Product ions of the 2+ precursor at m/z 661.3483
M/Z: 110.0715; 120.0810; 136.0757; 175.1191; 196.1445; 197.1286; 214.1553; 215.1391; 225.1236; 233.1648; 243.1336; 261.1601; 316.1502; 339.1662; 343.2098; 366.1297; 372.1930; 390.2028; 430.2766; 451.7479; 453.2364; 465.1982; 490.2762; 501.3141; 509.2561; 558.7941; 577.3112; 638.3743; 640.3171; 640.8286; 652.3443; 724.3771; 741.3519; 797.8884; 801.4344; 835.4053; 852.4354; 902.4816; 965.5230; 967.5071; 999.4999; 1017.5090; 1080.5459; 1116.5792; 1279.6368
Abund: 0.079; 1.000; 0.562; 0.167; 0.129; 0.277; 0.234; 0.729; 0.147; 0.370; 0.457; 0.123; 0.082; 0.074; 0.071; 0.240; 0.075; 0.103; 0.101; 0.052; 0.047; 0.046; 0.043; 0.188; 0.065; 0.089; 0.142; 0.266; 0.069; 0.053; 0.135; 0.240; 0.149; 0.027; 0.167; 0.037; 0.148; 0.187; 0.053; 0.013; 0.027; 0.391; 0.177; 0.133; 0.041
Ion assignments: 175.1191 is y(1), 343.2098 is y(3), 490.2762 is y(4), 577.3112 is y(5), 724.3771 is y(6), 852.4354 is y(7), 965.5230 is y(8), 1080.5459 is y(9), 835.4053 is y(7)-17, 225.1236 is b(2)-17, 339.1662 is b(3)-18, 453.2364 is b(4)-17, 214.1553 is a(2), 652.3443 is prec-18^2+, 120.0810 is imm F
Proposed peptide: QIDLQFSFAPR
P(correct): 99%
Mods: none | Molecular formula: C61H92N16O17 | Calculated mass: 1320.6826 Da | Matched intensity: 34% | Bond coverage: 8 of 10 | Precursor neutral mass: 1320.682 Da | Order taken from the database: Q1-I2, A9-P10
Apparently also in the isolation window: ELFISDYVDTYHAAALR (3+), giving 243.1336 is b(2), 390.2028 is b(3), 430.2766 is y(4), 501.3141 is y(5), 638.3743 is y(6), 801.4344 is y(7), 902.4816 is y(8), 1017.5090 is y(9), 1116.5792 is y(10), 1279.6368 is y(11)

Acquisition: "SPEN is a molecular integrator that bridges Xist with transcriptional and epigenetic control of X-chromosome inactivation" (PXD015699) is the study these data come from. Sample: Mus musculus. Conditions of this sample: material: nuclear extract; extract: GFP-trap immunoprecipitate. Peptides were produced with trypsin as the protease. MS/MS on Q Exactive HF-X, fragmentation by HCD.